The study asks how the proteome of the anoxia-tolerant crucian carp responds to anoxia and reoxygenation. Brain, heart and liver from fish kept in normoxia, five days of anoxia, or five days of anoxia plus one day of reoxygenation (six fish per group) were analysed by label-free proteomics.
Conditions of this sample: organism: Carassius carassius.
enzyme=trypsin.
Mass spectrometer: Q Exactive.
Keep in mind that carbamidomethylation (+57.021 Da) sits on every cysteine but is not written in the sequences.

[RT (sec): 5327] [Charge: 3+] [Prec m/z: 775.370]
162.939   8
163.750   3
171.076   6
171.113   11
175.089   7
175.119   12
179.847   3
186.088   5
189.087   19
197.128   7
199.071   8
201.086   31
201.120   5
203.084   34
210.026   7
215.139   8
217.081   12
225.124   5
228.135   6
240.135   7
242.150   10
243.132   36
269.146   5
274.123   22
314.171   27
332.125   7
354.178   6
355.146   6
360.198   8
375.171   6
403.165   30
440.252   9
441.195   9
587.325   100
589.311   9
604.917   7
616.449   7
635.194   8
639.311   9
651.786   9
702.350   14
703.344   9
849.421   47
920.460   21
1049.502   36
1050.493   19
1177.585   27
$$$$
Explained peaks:
- y1, 175.12
- y3, 360.20
- y6, 587.33
- y7, 702.35
- y8, 849.42
- y9, 920.46
- y10, 1049.50
- y11, 1177.59
- b2, 171.11
- b3-H2O, 240.14
- internal NA, 186.09
- internal SE-CO, 189.09
- internal SE-H2O, 199.07
- internal EA, 201.09
- internal SE, 217.08
- internal GAV, 228.14
Proposed sequence: GLSEDTTDQSLKEAFDGAVNAR, 0.90
PTMs: none | Backbone bonds with an ion: 9 of 21 | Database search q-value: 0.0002 | Neutral mass: 2323.088 Da | Residues whose order the peaks leave open: G1-L2, S3-L11, G17-V19, N20-A21